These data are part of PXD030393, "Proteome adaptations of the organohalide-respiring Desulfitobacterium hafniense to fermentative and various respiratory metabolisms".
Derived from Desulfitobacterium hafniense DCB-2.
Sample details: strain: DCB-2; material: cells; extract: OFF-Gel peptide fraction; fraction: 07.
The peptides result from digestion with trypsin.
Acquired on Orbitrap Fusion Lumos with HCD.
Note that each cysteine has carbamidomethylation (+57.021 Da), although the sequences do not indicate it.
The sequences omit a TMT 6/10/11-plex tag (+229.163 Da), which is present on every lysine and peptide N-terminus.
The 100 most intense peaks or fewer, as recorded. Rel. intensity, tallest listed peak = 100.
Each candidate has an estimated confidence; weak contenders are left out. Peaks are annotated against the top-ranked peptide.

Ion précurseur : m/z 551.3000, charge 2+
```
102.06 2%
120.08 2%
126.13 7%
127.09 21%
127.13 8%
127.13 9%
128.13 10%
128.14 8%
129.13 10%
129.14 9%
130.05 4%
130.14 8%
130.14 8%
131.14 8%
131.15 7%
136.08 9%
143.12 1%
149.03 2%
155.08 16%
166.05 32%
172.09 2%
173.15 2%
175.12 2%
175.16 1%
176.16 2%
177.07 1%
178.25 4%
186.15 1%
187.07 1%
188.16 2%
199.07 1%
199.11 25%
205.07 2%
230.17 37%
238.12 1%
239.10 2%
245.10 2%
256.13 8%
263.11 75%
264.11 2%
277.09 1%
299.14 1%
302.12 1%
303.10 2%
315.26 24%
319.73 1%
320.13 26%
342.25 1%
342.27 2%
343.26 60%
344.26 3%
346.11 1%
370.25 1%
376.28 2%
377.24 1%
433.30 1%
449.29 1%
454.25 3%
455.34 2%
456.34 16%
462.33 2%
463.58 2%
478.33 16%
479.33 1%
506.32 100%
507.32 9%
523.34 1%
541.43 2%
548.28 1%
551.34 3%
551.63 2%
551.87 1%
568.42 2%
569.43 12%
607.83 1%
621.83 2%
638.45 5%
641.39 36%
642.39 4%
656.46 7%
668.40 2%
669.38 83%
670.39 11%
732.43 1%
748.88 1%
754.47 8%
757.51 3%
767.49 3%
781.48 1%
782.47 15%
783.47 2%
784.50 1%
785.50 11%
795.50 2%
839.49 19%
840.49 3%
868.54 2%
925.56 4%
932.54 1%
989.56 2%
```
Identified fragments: y1 = 166.05; y2 = 263.11; y3 = 320.13; b1 = 343.26; b2 = 506.32; b3 = 669.38; b4 = 782.47; b5 = 839.49; y1-64 = 102.06; y2-64 = 199.11; y2-18 = 245.10; y3-64 = 256.13; y3-18 = 302.12; a1 = 315.26; a2 = 478.33; a3 = 641.39; a4 = 754.47; internal-GP-28 = 127.09; internal-GP = 155.08; immonium Y = 136.08; tag ion = 230.17; reporter ion = 126.13; reporter ion = 127.13; reporter ion = 127.13; reporter ion = 128.13; reporter ion = 128.14; reporter ion = 129.13; reporter ion = 129.14; reporter ion = 130.14; reporter ion = 130.14; reporter ion = 131.14; reporter ion = 131.15; y2 M+1 = 264.11; b1 M+1 = 344.26; a2 M+1 = 479.33; b2 M+1 = 507.32; a3 M+1 = 642.39; b3 M+1 = 670.39; b4 M+1 = 783.47; b5 M+1 = 840.49
Proposed sequence: LYYIGPM[+15.9949]
Reliability: 99%
Precursor mass error: +6.8 ppm | Explained intensity: 83% | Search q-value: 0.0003 | Taxon: Desulfitobacterium hafniense | Neutral mass: 1100.585 Da | Order not shown by the fragments: none